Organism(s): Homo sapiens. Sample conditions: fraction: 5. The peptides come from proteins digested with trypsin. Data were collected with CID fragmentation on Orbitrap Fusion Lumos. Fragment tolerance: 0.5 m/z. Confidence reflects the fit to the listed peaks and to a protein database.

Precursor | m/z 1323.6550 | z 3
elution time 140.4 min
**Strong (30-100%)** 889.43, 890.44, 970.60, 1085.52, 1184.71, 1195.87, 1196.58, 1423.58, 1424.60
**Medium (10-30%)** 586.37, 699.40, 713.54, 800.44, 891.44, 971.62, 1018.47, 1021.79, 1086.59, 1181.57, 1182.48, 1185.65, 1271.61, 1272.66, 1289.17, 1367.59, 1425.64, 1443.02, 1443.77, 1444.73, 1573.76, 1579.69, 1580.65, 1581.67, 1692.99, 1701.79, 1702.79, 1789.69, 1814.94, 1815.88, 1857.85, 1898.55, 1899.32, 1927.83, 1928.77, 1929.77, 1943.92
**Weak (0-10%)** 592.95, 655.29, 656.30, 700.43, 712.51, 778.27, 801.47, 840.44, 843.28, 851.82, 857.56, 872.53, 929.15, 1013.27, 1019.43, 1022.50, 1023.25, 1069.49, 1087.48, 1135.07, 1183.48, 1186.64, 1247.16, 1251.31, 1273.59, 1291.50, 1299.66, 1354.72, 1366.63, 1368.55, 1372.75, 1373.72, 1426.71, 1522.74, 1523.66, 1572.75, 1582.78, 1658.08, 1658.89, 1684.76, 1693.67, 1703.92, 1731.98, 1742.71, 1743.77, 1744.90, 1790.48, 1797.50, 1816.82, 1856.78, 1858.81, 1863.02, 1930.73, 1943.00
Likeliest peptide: [TMT6plex]-IQDLTGLDVSTAEELQVANYGVGGQYEPHFDFAR
Confidence: confident
Modifications: a TMT 6/10/11-plex tag on the N-terminus | Chemical formula: C174[13C]4H267N44[15N]O58 | Calculated monoisotopic mass: 3967.9431 Da | Intensity explained: 67% | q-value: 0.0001 | Observed mass: 3967.943 Da | Order taken from the database: I1-D3, G24-Q25, P28-H29, F30-R34
Annotation:
889.43,y7
890.44,y7 M+1
1184.71,b9
1424.60,y12 M+1
1085.52,b8
1423.58,y12
970.60,b7
1195.87,b20 2+
1021.79,b17 2+
1185.65,b9 M+1
1579.69,y14
1580.65,y14 M+1
1018.47,y8
1086.59,b8 M+1
1271.61,b10
586.37,b3
1928.77,y17 M+1
1927.83,y17
1443.77,b12
971.62,b7 M+1
1814.94,b15
1181.57,y9
1815.88,b15 M+1
1702.79,b14 M+1
1857.85,y16 M+1
800.44,b5
1444.73,b12 M+1
1943.92,b16 M+1
699.40,b4
1272.66,b10 M+1
1182.48,y9 M+1
1443.02,y26 2+
1701.79,b14
1743.77,y15 M+1
1943.00,b16
1856.78,y16
1742.71,y15
1019.43,y8 M+1
1372.75,b11
1572.75,b13
1291.50,y10-H2O
1366.63,y11
1658.08,b29 2+
712.51,y12 2+
857.56,b6
655.29,y5
1684.76,b14-NH3
840.44,b6-NH3
1354.72,b11-H2O
700.43,b4 M+1
1522.74,y13
1373.72,b11 M+1